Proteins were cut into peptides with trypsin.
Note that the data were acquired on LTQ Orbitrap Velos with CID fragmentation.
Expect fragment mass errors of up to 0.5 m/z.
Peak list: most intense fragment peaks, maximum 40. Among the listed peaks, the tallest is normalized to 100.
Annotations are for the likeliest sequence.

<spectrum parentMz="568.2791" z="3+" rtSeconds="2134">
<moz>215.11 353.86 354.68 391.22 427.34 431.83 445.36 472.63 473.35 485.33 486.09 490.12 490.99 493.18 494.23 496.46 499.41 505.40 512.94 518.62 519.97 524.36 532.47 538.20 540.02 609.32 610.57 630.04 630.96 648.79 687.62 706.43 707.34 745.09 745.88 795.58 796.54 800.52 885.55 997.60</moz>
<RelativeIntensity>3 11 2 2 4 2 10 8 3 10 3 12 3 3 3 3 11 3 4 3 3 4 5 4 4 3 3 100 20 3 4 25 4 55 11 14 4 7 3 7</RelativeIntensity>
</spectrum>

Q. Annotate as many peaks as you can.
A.
391.22 y3
538.20 y4
609.32 y5
706.43 y6
353.86 y6^2+
630.04 y10^2+
687.62 y11^2+
745.09 y12^2+
795.58 y13^2+
215.11 b2
445.36 b4
997.60 b8
499.41 b8^2+
427.34 b4-H2O
524.36 b5-H2O
707.34 y6 isotope

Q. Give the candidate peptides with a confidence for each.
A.
- LTDDPRWLPAM(ox)SER | 0.99